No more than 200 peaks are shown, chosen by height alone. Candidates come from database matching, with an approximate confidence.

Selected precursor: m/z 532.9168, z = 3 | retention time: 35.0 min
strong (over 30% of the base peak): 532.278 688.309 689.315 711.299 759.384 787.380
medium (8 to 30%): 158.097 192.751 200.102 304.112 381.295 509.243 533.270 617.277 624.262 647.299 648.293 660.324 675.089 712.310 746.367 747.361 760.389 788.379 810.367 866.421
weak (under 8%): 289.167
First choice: MREAEAVVSDTM(ox)NK, 0.90
Modified residues: oxidation on M12
Chemical formula: C63H109N19O25S2
Precursor error: +0.1 ppm
Backbone bonds with an ion: 6 of 13
From protein: LEA7 (RvY_01467-1, A0A1D1UMH5)
Residues: 59-72
Species: Ramazzottius varieornatus
Assigned peaks:
| m/z | ion |
|---|---|
| 304.112 | int SDT |
| 509.243 | y4 |
| 617.277 | b5 |
| 624.262 | y5 |
| 647.299 | y6-CH4SO |
| 688.309 | b6 |
| 689.315 | b6 M+1 |
| 711.299 | y6 |
| 746.367 | y7-CH4SO |
| 759.384 | a7 |
| 760.389 | a7 M+1 |
| 787.380 | b7 |
| 788.379 | b7 M+1 |
| 810.367 | y7 |

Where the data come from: Organisms in this study: Ramazzottius varieornatus and Hypsibius exemplaris. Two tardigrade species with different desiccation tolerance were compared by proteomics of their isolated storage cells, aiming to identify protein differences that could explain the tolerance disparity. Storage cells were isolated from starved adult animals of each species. Experimental condition: material: storage cells; treatment: starved 48 h. Digestion of the proteins employed trypsin. Data were collected with HCD fragmentation on Orbitrap Exploris 480.